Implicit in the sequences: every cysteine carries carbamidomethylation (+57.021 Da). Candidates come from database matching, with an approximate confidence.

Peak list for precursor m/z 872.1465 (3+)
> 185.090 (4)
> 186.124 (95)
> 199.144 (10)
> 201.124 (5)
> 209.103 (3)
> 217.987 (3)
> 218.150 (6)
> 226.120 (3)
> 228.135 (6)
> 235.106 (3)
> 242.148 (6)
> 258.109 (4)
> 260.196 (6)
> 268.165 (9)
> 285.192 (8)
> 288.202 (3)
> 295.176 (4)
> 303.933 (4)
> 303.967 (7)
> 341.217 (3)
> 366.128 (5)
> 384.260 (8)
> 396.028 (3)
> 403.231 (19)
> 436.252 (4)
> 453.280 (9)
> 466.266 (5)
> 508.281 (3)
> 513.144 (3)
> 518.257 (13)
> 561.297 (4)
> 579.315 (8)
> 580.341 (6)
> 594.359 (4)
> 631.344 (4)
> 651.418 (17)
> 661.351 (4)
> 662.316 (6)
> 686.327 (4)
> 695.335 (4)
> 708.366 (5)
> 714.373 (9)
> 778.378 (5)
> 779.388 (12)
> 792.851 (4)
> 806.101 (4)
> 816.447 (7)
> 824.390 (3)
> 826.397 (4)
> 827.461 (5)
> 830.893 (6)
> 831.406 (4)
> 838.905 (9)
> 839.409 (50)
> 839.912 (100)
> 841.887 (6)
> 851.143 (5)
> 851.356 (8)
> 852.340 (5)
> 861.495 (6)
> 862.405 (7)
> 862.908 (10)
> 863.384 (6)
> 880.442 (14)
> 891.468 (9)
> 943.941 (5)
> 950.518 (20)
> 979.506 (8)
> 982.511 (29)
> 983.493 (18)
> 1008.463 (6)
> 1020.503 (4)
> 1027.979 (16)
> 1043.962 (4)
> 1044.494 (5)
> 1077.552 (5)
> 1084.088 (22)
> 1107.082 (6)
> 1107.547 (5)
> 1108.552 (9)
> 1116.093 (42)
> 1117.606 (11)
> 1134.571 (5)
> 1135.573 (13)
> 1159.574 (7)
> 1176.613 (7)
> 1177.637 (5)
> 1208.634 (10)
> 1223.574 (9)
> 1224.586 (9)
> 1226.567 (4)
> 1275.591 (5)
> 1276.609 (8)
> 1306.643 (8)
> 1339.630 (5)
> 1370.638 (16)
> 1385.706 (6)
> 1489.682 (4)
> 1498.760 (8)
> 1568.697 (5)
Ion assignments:
mz,ion
199.14,b2
260.20,y2
268.17,internal PGI
285.19,internal VGK
384.26,b4
466.27,internal PGIPT
508.28,y4
561.30,y5-H2O
579.32,y5
594.36,internal PTGPIK
651.42,b7
708.37,y6
779.39,y7
806.10,y23^3+
816.45,y8-CH4SO
880.44,y8
979.51,y9
982.51,y18^2+
1084.09,y21-CH4SO^2+
1107.08,y21-H2O^2+
1108.55,y10
1116.09,y21^2+
1159.57,y11-CH4SO
1208.63,y23^2+
1223.57,y11
1224.59,y11 isotope
1306.64,y12-CH4SO
1370.64,y12
1498.76,y13
Suggested sequence: VVGKPGIPTGPIKFDEVTAEAM(ox)TLK, 99%
Modifications: oxidation on M22 | Calculated monoisotopic mass: 2613.4088 Da | Intensity explained: 31% | Backbone bonds with an ion: 14 of 24 | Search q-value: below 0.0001 | Taxon: Mus musculus

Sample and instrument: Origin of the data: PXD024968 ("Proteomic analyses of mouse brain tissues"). Organism of origin: Mus musculus. The protease used was trypsin. The fragmentation method was HCD, and the measurements were made on Q Exactive HF.